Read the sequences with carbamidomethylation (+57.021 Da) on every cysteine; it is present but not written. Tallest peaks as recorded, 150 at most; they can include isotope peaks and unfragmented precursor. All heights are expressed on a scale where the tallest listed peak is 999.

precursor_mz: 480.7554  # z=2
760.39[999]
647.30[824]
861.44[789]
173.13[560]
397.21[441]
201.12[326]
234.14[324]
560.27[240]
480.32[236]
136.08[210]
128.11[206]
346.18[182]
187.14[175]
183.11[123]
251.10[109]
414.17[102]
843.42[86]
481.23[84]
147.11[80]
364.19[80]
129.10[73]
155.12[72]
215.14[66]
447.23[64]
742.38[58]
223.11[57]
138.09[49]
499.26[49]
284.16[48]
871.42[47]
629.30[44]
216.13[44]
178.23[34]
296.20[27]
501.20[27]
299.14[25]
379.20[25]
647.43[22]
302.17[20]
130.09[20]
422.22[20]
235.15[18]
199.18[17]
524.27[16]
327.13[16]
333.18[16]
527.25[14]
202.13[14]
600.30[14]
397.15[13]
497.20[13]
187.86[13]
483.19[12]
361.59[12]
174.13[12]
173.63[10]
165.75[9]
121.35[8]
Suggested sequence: VTLSYYSK, 99%
Monoisotopic mass: 959.4964 Da; Precursor error: -0.2 ppm; Bonds covered: 7 of 7; Protein's organism: Trichoplusia ni; Measured neutral mass: 959.496 Da
Interpreted peaks:
- y1, 147.11
- y2, 234.14
- y3, 397.21
- y4, 560.27
- y5, 647.30
- y6, 760.39
- y7, 861.44
- b2, 201.12
- y1-18, 129.10
- y1-17, 130.09
- y2-18, 216.13
- y3-18, 379.20
- y5-18, 629.30
- y6-18, 742.38
- y7-18, 843.42
- y7-18(2+), 422.22
- b2-18, 183.11
- b3-18, 296.20
- a2, 173.13
- int(TL-28), 187.14
- int(TL), 215.14
- int(SY-28), 223.11
- int(SY), 251.10
- int(TLS-18), 284.16
- int(YY-28), 299.14
- int(TLS), 302.17
- int(YY), 327.13
- int(LSY-18), 346.18
- int(LSY), 364.19
- int(SYY), 414.17
- int(SYYS), 501.20
- Imm-Y, 136.08
- a2 iso1, 174.13
- b2 iso1, 202.13
- y2 iso1, 235.15

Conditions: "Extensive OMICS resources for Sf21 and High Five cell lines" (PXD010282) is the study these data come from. The study covers Spodoptera frugiperda and Trichoplusia ni. Experimental condition: strain: High Five; material: cells; extract: tryptic peptides, high pH reversed-phase prefractionated; method: MaxQuant Andromeda peak list, HCD FTMS. Proteins were subjected to digestion with trypsin. Fragment m/z values are singly charged equivalents where a charge could be assigned, and as recorded otherwise.